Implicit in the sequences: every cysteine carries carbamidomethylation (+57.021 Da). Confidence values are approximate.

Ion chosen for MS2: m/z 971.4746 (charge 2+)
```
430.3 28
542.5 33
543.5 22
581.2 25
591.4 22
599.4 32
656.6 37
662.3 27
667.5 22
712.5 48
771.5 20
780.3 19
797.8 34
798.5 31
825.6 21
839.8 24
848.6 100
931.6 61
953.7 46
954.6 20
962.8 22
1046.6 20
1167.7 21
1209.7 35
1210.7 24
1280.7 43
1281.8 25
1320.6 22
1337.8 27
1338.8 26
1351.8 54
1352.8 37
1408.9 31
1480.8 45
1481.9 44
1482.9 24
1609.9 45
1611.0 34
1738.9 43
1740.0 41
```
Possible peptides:
- VFTWAQYDRIAEEEGK [high]
Molecular formula: C88H128N22O28
Intensity explained: 65%
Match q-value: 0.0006
Protein match: Isocitrate dehydrogenase [NADP] (icd, A0AAP2M0D4)
Precursor neutral mass: 1940.935 Da
Order not fixed by the main ion series: V1-F2, T3-W4, G15-K16
Fragment ions: {"y14++": 848.6, "y8+": 931.6, "b11+": 1351.8, "b13+": 1609.9, "b12+": 1480.8, "b12+ iso1": 1481.9, "b10+": 1280.7, "b14+": 1738.9, "b14+ iso1": 1740.0, "b11+ iso1": 1352.8, "y10+": 1209.7, "b13+ iso1": 1611.0, "y12+": 1408.9, "y6+": 662.3, "y11+": 1337.8, "y11+ iso1": 1338.8, "b10+ iso1": 1281.8, "y10+ iso1": 1210.7, "y11-NH3+": 1320.6, "b11-H2O++": 667.5, "y5+": 591.4, "p-H2O++": 962.8, "b9+": 1167.7, "y9+": 1046.6}

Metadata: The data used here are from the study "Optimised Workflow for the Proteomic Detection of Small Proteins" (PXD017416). Derived from Bacillus subtilis subsp. subtilis str. 168. The sample: strain: 168 trp+; material: cells (intracellular proteins); extract: Lys-C digest; method: LTQ Orbitrap Elite, CID. Fragmentation technique: CID. Expect fragment mass errors of up to 0.5 m/z.